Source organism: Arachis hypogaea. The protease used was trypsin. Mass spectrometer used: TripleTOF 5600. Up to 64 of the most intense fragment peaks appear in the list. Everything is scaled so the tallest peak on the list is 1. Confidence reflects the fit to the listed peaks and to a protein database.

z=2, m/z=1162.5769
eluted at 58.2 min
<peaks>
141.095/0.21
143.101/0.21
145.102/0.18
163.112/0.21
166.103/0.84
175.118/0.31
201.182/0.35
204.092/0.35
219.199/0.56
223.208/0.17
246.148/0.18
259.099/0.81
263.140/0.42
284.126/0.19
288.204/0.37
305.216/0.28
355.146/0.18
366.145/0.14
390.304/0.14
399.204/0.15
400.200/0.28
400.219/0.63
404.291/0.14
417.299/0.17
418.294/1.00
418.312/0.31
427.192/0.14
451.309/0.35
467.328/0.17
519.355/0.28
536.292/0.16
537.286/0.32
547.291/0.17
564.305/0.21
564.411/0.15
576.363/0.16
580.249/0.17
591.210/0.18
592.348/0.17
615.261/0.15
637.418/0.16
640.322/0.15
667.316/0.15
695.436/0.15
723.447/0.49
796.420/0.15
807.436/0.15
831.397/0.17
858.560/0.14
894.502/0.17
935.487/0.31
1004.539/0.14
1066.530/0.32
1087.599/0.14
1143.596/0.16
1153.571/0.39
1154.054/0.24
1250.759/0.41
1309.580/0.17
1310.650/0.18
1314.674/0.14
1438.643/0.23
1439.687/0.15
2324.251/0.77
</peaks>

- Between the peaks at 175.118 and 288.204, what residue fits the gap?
  The residue matching the gap of 113.086 is leucine or isoleucine (L/I), residue mass 113.084.

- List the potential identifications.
  (+304.21)-LTGFYENEMQGWFEIR (prob. 0.99)

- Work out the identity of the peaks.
  y1 175.118
y2 288.204
a1 390.304
y3-NH3 400.219
b1 418.294
b2 519.355
y4-NH3 547.291
y4 564.305
b3 576.363
a4 695.436
b4 723.447
y7 935.487
y8 1066.530
p-H2O^2 1153.571
p-NH3^2 1154.054
y10 1309.580
y11 1438.643

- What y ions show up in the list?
  y1, y2, y4, y7, y8, y10 and y11.

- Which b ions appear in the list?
  b1, b2, b3 and b4.